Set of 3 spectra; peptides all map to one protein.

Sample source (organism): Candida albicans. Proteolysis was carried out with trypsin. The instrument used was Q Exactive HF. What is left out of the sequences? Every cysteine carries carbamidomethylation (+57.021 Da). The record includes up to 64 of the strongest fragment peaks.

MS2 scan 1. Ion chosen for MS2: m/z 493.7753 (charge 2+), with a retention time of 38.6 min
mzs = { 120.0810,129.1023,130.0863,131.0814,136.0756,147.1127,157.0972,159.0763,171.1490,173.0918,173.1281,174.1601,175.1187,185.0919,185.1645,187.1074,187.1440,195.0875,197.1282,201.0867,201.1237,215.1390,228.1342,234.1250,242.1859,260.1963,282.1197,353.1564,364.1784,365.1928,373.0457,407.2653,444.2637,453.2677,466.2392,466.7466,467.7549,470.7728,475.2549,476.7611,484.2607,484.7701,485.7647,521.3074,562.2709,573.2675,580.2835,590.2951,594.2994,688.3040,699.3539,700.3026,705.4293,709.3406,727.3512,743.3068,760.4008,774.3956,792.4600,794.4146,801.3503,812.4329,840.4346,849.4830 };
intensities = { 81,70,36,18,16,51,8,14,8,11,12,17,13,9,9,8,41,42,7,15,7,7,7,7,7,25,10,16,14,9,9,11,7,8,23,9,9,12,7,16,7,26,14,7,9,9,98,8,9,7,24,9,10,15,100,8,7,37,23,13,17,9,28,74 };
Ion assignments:
* 147.1127 = y1 +K
* 260.1963 = y2 +I
* 407.2653 = y3 +F
* 521.3074 = y4 +N
* 705.4293 = y6 +AL
* 792.4600 = y7 +S
* 849.4830 = y8 +G
* 195.0875 = b2 +HG
* 282.1197 = b3 +S
* 353.1564 = b4 +A
* 466.2392 = b5 +L
* 580.2835 = b6 +N
* 727.3512 = b7 +F
* 364.1784 = b7^2+
* 840.4346 = b8 +I
* 129.1023 = y1-H2O
* 130.0863 = y1-NH3
* 242.1859 = y2-H2O
* 562.2709 = b6-H2O
* 709.3406 = b7-H2O
* 699.3539 = a7
* 484.7701 = precursor-H2O^2+
* 131.0814 = int. SA-CO
* 159.0763 = int. SA
* 228.1342 = int. LN
* 120.0810 = F immonium
Peptide: HGSALNFIK
Conf.: confident, 99%

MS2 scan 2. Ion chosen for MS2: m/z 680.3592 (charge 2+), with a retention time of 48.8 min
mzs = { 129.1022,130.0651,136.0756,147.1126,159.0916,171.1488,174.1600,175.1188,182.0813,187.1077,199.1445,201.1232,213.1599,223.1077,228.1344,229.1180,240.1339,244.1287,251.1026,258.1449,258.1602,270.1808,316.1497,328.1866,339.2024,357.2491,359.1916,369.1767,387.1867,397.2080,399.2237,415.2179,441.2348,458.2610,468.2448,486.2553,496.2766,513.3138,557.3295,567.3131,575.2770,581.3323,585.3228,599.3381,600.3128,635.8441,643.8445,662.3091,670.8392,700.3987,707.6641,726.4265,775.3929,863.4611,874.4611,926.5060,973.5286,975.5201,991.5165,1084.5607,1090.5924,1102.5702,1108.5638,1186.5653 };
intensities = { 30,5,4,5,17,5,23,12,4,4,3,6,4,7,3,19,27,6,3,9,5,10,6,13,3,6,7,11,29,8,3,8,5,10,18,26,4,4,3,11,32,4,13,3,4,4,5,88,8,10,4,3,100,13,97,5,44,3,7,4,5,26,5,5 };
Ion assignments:
* 175.1188 = y1 +R
* 575.2770 = y5
* 662.3091 = y6 +S
* 775.3929 = y7 +I
* 874.4611 = y8 +V
* 973.5286 = y9 +V
* 1102.5702 = y10 +E
* 258.1449 = b3 +ASV
* 387.1867 = b4 +E
* 486.2553 = b5 +V
* 585.3228 = b6 +V
* 1084.5607 = y10-H2O
* 240.1339 = b3-H2O
* 369.1767 = b4-H2O
* 468.2448 = b5-H2O
* 567.3131 = b6-H2O
* 359.1916 = a4
* 458.2610 = a5
* 557.3295 = a6
* 171.1488 = int. VV-CO
* 187.1077 = int. SV
* 199.1445 = int. VV
* 201.1232 = int. IS
* 213.1599 = int. VI
* 229.1180 = int. VE
* 316.1497 = int. SVE
* 328.1866 = int. VEV
* 399.2237 = int. ISPT
* 415.2179 = int. SVEV
Peptide: ASVEVVISPTSDR
Conf.: confident, 99%

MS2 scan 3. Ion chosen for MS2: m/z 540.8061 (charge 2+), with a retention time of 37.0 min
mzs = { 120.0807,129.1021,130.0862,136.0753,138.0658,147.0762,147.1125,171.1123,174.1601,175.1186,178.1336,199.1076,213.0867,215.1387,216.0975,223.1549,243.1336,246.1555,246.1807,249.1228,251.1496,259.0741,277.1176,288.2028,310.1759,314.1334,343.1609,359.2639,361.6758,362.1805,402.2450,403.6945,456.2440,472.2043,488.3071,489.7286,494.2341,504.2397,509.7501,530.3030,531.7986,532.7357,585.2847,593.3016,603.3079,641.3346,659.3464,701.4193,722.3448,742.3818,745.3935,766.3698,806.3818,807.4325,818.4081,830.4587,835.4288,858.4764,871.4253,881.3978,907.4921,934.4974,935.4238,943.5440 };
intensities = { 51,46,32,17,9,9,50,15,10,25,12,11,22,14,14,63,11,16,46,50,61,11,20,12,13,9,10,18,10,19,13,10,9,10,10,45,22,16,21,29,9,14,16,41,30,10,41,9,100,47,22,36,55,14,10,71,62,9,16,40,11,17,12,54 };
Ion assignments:
* 147.1125 = y1 +K
* 246.1807 = y2 +V
* 359.2639 = y3 +I
* 488.3071 = y4 +E
* 701.4193 = y6 +NV
* 830.4587 = y7 +E
* 943.5440 = y8 +L
* 251.1496 = b2 +HL
* 494.2341 = b4 +EN
* 593.3016 = b5 +V
* 722.3448 = b6 +E
* 361.6758 = b6^2+
* 835.4288 = b7 +I
* 934.4974 = b8 +V
* 129.1021 = y1-H2O
* 130.0862 = y1-NH3
* 362.1805 = b3-H2O
* 818.4081 = b7-NH3
* 223.1549 = a2
* 807.4325 = a7
* 531.7986 = precursor-H2O^2+
* 215.1387 = int. LE-CO
* 243.1336 = int. LE
* 343.1609 = int. ENV
* 456.2440 = int. LENV
* 472.2043 = int. ENVE
Peptide: HLENVEIVK
Conf.: confident, 99%

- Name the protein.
  Aconitate hydratase, mitochondrial (ACO1, P82611).

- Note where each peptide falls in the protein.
  HLENVEIVK (45-53), ASVEVVISPTSDR (550-562), HGSALNFIK (766-774).

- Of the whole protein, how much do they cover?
  Coverage by residue: 31 of 777 (4%).